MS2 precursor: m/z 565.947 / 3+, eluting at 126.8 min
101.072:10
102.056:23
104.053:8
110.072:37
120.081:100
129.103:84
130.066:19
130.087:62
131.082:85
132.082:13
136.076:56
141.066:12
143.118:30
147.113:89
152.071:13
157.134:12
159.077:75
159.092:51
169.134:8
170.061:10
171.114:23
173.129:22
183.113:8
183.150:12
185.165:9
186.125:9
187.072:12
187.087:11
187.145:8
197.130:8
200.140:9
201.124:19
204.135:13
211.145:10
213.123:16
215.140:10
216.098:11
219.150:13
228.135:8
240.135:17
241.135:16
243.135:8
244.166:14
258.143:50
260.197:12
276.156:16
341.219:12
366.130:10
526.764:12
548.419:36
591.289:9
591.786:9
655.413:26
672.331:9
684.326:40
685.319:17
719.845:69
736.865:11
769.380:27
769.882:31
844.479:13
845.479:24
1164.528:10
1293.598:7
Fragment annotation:
y1 147.11
y2 276.16
y8++ 526.76
y9++ 591.29
y10++ 684.33
y11++ 719.85
y12++ 769.38
b2 159.08
b3 258.14
y1-H2O 129.10
y1-NH3 130.09
y9-NH3 1164.53
b2-H2O 141.07
b3-H2O 240.14
a2 131.08
int(AV-CO) 143.12
int(AV) 171.11
int(LE-CO) 215.14
int(LE) 243.14
Imm-E 102.06
Imm-F 120.08
Imm-W 159.09
y9++ M+1 591.79
y12++ M+1 769.88
Putative peptide: SAVAWEERFC[Carbamidomethyl]ALEK
How sure: near certain, 99%
Not ruled out: none close
Modifications: carbamidomethylation on C10
Calculated monoisotopic mass: 1694.8086 Da
Bonds covered: 7 of 13
Species: Homo sapiens
Residues the ladder does not order: S1-A2, E7-L12

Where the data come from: The sample under study is from Homo sapiens. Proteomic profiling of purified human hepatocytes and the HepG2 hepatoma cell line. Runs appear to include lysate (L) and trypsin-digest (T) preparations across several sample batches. Sample conditions: method: Q Exactive, LC-MS/MS. Digestion: trypsin. Spectra were acquired by HCD fragmentation.